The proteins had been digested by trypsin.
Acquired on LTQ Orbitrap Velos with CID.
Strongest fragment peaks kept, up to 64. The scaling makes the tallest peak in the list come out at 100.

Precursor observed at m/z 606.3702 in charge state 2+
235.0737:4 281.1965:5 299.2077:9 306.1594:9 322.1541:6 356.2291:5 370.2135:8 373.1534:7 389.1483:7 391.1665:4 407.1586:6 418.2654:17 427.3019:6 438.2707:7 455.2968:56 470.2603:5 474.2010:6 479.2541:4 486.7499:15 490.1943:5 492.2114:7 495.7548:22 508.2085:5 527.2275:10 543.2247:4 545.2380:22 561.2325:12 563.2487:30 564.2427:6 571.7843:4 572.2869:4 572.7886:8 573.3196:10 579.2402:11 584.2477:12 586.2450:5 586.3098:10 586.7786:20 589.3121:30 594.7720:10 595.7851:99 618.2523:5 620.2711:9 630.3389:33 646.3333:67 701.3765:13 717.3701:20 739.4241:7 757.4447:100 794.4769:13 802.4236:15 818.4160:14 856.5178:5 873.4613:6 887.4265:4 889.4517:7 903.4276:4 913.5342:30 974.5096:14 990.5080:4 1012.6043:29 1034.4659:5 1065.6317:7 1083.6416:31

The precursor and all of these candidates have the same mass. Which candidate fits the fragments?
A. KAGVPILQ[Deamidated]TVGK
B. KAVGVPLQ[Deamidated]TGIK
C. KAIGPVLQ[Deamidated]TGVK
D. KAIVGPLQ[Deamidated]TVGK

It's B: KAVGVPLQ[Deamidated]TGIK. Number of matched b and y ions: 5 for A, 11 for B, 3 for C and 3 for D.

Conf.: very likely
Annotated peaks: 418.2654 y4 | 757.4447 y7 | 856.5178 y8 | 913.5342 y9 | 1012.6043 y10 | 1083.6416 y11 | 299.2077 b3 | 356.2291 b4 | 455.2968 b5 | 794.4769 b8 | 1065.6317 b11 | 281.1965 b3-H2O | 438.2707 b5-NH3 | 427.3019 a5